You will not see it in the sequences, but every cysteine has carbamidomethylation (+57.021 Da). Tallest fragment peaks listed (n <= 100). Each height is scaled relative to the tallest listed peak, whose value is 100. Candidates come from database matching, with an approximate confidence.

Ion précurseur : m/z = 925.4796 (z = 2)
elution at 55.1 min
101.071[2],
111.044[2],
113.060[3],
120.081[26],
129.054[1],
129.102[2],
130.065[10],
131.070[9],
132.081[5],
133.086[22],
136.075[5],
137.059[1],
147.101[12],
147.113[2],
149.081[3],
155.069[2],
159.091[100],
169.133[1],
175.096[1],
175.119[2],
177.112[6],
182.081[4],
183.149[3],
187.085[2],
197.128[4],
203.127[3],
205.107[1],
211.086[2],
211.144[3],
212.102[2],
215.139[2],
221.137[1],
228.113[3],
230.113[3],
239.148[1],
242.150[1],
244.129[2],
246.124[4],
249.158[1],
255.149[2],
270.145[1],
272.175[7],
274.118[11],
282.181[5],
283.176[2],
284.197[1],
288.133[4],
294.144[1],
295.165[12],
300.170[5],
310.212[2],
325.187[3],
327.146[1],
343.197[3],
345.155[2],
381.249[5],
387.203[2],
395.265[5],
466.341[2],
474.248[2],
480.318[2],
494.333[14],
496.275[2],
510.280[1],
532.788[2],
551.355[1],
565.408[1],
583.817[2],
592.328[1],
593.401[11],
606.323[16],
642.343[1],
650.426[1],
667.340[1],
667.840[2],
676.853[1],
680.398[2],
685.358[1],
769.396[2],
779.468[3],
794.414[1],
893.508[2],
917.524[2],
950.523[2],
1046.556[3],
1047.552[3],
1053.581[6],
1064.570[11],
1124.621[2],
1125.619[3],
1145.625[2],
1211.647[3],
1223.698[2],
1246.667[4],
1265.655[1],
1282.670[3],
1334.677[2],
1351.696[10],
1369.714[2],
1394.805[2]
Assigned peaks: [(182.081, "y1 +Y"), (295.165, "y2 +L"), (197.128, "b2 +VP"), (310.212, "b3 +I"), (381.249, "b4 +A"), (494.333, "b5 +L"), (593.401, "b6 +V"), (650.426, "b7 +G"), (779.468, "b8 +E"), (893.508, "b9 +N"), (950.523, "b10 +G"), (1064.570, "b11 +N"), (1211.647, "b12 +F"), (1282.670, "b13 +A"), (1369.714, "b14 +S"), (1046.556, "b11-H2O"), (1047.552, "b11-NH3"), (1265.655, "b13-NH3"), (1351.696, "b14-H2O"), (169.133, "a2"), (466.341, "a5"), (565.408, "a6"), (183.149, "PI-CO internal"), (211.144, "PI internal"), (246.124, "SW-CO internal"), (272.175, "WL-CO internal"), (274.118, "SW internal"), (282.181, "PIA internal"), (284.197, "ALV internal"), (300.170, "WL internal"), (327.146, "ASW-H2O internal"), (345.155, "ASW internal"), (387.203, "SWL internal"), (395.265, "PIAL internal"), (551.355, "PIALVG internal"), (120.081, "imm(F)"), (136.075, "imm(Y)"), (159.091, "imm(W)")]
Match: VPIALVGENGNFASWLY, high, 99%
Modified residues: none
Monoisotopic mass: 1848.9410 Da
Observed mass: 1848.945 Da
Termini: one end was not made by the enzyme
Residues the ladder does not order: V1-P2

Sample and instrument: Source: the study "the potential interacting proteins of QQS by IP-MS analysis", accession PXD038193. Species: Arabidopsis thaliana. The sample: material: anthers; time: flower stage 12-15; genotype: QQS overexpression (35S:QQS-Flag); extract: anti-FLAG immunoprecipitation. Digestion: trypsin. Mass spectrometer LTQ, fragmentation HCD.